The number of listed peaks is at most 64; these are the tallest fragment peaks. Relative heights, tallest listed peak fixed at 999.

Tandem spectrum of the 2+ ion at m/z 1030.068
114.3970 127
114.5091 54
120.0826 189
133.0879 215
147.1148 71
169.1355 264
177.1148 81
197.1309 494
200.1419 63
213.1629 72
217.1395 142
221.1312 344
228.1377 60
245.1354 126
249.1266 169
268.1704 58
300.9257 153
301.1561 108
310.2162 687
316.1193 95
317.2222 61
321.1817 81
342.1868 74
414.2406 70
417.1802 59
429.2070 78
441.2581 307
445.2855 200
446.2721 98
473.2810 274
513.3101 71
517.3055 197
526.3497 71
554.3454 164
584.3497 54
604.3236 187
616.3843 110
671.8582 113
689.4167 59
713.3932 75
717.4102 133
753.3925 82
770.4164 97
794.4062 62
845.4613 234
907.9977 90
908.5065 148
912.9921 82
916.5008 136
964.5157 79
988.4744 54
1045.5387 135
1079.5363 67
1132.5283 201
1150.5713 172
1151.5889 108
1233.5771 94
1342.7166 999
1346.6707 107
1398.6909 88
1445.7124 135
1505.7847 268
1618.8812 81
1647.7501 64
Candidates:
1) MIPVLYPTVEAPWQISSK, probability 0.99
Formula: C97H151N21O26S | Share of listed intensity explained: 46% | Species: Leuconostoc gasicomitatum
Peak assignments: 147.1148 is y1, 321.1817 is y3, 845.4613 is y7, 916.5008 is y8, 1045.5387 is y9, 1342.7166 is y12, 671.8582 is y12^2, 1505.7847 is y13, 753.3925 is y13^2, 1618.8812 is y14, 907.9977 is y16^2, 245.1354 is b2, 342.1868 is b3, 441.2581 is b4, 554.3454 is b5, 717.4102 is b6, 217.1395 is a2, 526.3497 is a5, 689.4167 is a6, 310.2162 is internal IPV, 473.2810 is internal PVLY, 908.5065 is y16^2 iso1

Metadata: Sample conditions: material: bacterial cells; medium: meat simulation medium; time: exponential growth phase. Protein digestion was performed with trypsin. Tandem mass spectra were obtained on Q Exactive HF-X by means of HCD fragmentation.